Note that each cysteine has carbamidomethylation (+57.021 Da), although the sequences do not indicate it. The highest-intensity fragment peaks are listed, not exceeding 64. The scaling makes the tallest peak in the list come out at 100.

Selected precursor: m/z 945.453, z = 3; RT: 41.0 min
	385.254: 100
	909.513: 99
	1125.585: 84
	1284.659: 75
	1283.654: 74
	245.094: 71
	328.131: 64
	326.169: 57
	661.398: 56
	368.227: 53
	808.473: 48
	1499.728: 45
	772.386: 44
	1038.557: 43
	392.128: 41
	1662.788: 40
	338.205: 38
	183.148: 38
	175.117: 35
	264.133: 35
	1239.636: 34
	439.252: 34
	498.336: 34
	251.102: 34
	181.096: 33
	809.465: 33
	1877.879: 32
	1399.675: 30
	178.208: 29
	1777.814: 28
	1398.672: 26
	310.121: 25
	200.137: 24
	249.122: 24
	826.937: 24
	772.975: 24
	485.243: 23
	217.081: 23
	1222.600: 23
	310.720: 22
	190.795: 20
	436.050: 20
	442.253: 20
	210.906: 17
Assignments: y1 = 175.117 | y3 = 385.254 | y4 = 498.336 | y5 = 661.398 | y6 = 808.473 | y7 = 909.513 | y8 = 1038.557 | y9 = 1125.585 | y11 = 1283.654 | y12 = 1398.672 | y13 = 1499.728 | y14 = 1662.788 | y15 = 1777.814 | b2 = 245.094 | b3 = 392.128 | y3-NH3 = 368.227 | b2-CH4SO = 181.096 | b3-CH4SO = 328.131 | internal-TD = 217.081 | internal-TF = 249.122 | internal-PID = 326.169 | internal-PIDL = 439.252 | y11 13C = 1284.659 | y12 13C = 1399.675
ID: M[+15.9949]PM[+15.9949]PIDLKVDYTDGTSETFYIPLR [99%]
Mods: oxidation on M1 and oxidation on M3
Theoretical neutral mass: 2833.3554 Da
Explained intensity: 69%
Source protein: Peptidase family M1, membrane alanine aminopeptidase (Fjoh_1191, A5FKP8)
Residues: 554-577
Organism: Flavobacterium johnsoniae
Measured neutral mass: 2833.337 Da
Stretches of unproven order: M1-P2, P4-V9, G14-T15, P22-L23

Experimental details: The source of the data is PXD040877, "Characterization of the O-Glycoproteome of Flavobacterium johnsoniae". Species: Flavobacterium johnsoniae UW101. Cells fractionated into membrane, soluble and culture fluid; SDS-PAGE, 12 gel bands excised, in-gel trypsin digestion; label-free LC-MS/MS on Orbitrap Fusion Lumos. Experimental condition: strain: UW101; material: soluble fraction; extract: SDS-PAGE gel bands, trypsin digest. The sample was digested using trypsin. Instrument of acquisition: Orbitrap Fusion Lumos.